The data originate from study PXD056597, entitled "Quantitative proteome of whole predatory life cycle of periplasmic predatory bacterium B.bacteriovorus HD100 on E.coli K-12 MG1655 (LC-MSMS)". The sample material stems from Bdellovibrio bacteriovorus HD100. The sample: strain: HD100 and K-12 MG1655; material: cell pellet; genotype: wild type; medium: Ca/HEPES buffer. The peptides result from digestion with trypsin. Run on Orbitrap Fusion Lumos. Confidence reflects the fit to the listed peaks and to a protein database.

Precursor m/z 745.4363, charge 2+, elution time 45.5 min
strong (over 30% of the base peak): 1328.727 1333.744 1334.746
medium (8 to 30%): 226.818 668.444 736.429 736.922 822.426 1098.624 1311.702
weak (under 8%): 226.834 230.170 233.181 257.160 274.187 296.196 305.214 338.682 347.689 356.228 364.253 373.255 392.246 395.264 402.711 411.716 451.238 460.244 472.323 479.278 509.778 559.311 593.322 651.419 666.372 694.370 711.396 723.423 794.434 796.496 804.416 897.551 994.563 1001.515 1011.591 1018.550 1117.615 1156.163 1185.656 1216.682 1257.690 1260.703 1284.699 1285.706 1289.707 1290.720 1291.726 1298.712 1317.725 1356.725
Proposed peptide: [TMTpro]-SSNTQPVVVVR (99%)
Precursor mass error: -0.3 ppm
Backbone bonds with an ion: 8 of 10
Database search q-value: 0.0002
From protein: Pmm protein (pmm, Q6MRQ8)
Residues: 421-431
Species: Bdellovibrio bacteriovorus
Annotated peaks: y2+ +VR 274.187; y3+ +V 373.255; y4+ +V 472.323; y6+ +PV 668.444; y7+ +Q 796.496; y8+ +T 897.551; y9+ +N 1011.591; y10+ +S 1098.624; b1+ +[TMTpro]-S 392.246; b2+ +S 479.278; b3+ +N 593.322; b4+ +T 694.370; b5+ +Q 822.426; b7+ +PV 1018.550; b8+ +V 1117.615; b9+ +V 1216.682; y2-NH3+ 257.160; y3-NH3+ 356.228; y6-NH3+ 651.419; y9-NH3+ 994.563; b5-H2O+ 804.416; b7-NH3+ 1001.515; a1+ 364.253; a4+ 666.372; a5+ 794.434; precursor-H2O++ 736.429; precursor-NH3++ 736.922; int(PVV) 296.196; int(PVVV) 395.264; tag ion 305.214